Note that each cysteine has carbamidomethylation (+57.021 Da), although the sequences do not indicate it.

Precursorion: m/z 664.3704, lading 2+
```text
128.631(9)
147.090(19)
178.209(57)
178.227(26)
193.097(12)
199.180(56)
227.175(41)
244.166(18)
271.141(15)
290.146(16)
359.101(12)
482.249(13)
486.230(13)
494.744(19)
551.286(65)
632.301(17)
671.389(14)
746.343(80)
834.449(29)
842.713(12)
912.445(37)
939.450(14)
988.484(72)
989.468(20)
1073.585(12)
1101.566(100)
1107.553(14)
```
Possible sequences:
1. LILK(+114.04)NENVDR, probability 99%
Monoisotopic mass: 1326.7256 Da; Error: +0.5 ppm; Taxon: Homo sapiens; Residues whose order the peaks leave open: E6-V8, D9-R10
Annotation:
```text
128.631(9) n/a
147.090(19) n/a
178.209(57) n/a
178.227(26) n/a
193.097(12) n/a
199.180(56) a2+
227.175(41) b2+
244.166(18) n/a
271.141(15) n/a
290.146(16) y2+
359.101(12) n/a
482.249(13) n/a
486.230(13) y4-NH3+
494.744(19) y7++
551.286(65) y8++
632.301(17) y5+
671.389(14) n/a
746.343(80) y6+
834.449(29) n/a
842.713(12) n/a
912.445(37) n/a
939.450(14) n/a
988.484(72) y7+
989.468(20) n/a
1073.585(12) n/a
1101.566(100) y8+
1107.553(14) n/a
```

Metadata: In terms of species, the sample is from Homo sapiens. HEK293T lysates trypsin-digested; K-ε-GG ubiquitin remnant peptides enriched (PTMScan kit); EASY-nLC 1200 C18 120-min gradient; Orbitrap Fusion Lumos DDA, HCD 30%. Recorded for this sample: strain: HEK293T; material: cells; genotype: mysterin ATPase mutant (K2426A/K2775A) overexpression; extract: K-ε-GG ubiquitin remnant peptide enrichment. Digestion was done with trypsin. The instrument in this experiment was Orbitrap Fusion Lumos; ions were fragmented by HCD.